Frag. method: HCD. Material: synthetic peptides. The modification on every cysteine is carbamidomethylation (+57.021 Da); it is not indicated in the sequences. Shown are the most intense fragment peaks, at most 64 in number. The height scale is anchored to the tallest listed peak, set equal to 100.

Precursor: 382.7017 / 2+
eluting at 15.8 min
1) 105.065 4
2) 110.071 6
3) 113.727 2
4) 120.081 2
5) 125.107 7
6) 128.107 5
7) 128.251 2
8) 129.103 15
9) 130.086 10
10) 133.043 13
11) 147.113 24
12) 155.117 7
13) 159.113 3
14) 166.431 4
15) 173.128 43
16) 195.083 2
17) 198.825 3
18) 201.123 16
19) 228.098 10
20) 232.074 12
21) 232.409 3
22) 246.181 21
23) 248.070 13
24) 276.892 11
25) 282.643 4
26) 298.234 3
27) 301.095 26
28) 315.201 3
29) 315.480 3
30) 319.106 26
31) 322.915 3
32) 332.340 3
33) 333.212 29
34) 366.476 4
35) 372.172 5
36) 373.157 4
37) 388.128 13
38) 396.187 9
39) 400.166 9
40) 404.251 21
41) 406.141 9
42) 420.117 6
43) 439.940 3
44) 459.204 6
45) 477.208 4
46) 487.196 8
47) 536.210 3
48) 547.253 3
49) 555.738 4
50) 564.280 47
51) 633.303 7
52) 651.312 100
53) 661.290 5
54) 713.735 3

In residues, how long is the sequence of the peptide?
7 residues in total.

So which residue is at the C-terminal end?
It is lysine (K).

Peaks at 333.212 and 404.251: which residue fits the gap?
The residue mass of alanine (A) is 71.037, which matches the gap of 71.039.

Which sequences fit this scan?
1. LSCASVK [99%]

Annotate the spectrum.
129.103 y1-H2O
130.086 y1-NH3
133.043 imm(C(cam))
147.113 y1
173.128 a2
201.123 b2
232.074 int. CA
246.181 y2
248.070 int. SC
282.643 y5++
301.095 int. SCA-H2O
315.201 y3-H2O
319.106 int. SCA
333.212 y3
404.251 y4
406.141 int. SCAS
547.253 y5-NH3
564.280 y5
633.303 y6-H2O
651.312 y6

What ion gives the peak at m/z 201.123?
The peak at m/z 201.123 is the ion b2, which here means the first 2 residues (LS), charge 1+.

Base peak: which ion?
That's y6 at m/z 651.312, in other words the last 6 residues (SCASVK), charge 1+.

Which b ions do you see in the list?
b2.